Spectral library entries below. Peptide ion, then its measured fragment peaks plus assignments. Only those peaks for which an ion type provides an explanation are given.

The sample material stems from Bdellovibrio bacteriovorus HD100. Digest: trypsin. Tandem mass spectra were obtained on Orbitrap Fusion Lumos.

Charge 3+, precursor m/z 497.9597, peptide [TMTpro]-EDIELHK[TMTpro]
    [110.071, 40] "imm(H)"
    [251.150, 6] "internal LH"
    [294.693, 69] "y2++"
    [305.214, 16] "whole tag"
    [351.235, 13] "y3++"
    [358.161, 3] "internal DIE"
    [380.191, 2] "internal ELH"
    [406.751, 4] "y4-H2O++"
    [434.258, 13] "b1"
    [451.320, 92] "y1"
    [521.281, 2] "b6++"
    [549.283, 80] "b2"
    [570.368, 3] "y2-H2O"
    [588.378, 51] "y2"
    [634.372, 7] "a3"
    [662.367, 43] "b3"
    [701.462, 12] "y3"
    [763.416, 13] "a4"
    [791.410, 100] "b4"
    [812.494, 3] "y4-H2O"
    [830.502, 4] "y4"
    [876.500, 7] "a5"
    [904.494, 28] "b5"
    [1013.557, 2] "a6"
    [1041.560, 2] "b6"
    [1058.614, 2] "y6"
Estimated confidence: near certain, 99%

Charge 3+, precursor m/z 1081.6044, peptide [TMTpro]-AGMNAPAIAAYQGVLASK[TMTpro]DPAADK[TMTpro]
    [376.251, 38] "b1"
    [451.319, 46] "y1"
    [564.314, 21] "b3"
    [637.380, 15] "y3"
    [678.355, 48] "b4"
    [749.392, 83] "b5"
    [805.472, 100] "y5"
    [917.477, 17] "b7"
    [920.498, 25] "y6"
    [1030.562, 17] "b8"
    [1172.637, 22] "b10"
    [1219.659, 13] "b19++"
    [1335.693, 12] "b11"
Estimated confidence: near certain, 99%

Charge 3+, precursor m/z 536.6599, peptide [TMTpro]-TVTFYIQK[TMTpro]
    [120.080, 45] "imm(F)"
    [136.075, 78] "imm(Y)"
    [281.679, 11] "y2-NH3++"
    [290.191, 8] "y2++"
    [305.214, 17] "whole tag"
    [406.262, 14] "b1"
    [451.319, 98] "y1"
    [487.319, 6] "b2-H2O"
    [505.329, 30] "b2"
    [561.366, 7] "y2-H2O"
    [562.351, 45] "y2-NH3"
    [579.377, 75] "y2"
    [588.366, 34] "b3-H2O"
    [606.378, 88] "b3"
    [692.464, 24] "y3"
    [725.450, 24] "a4"
    [735.432, 27] "b4-H2O"
    [753.444, 100] "b4"
    [888.513, 17] "a5"
    [916.508, 45] "b5"
Estimated confidence: near certain, 99%

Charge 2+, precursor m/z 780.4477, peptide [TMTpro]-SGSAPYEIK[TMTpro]
    [305.214, 43] "whole tag"
    [392.245, 32] "b1"
    [451.321, 100] "y1"
    [536.300, 24] "b3"
    [564.406, 22] "y2"
    [607.336, 46] "b4"
    [953.563, 55] "y5"
    [996.495, 57] "b7"
    [1109.581, 23] "b8"
Estimated confidence: near certain, 98%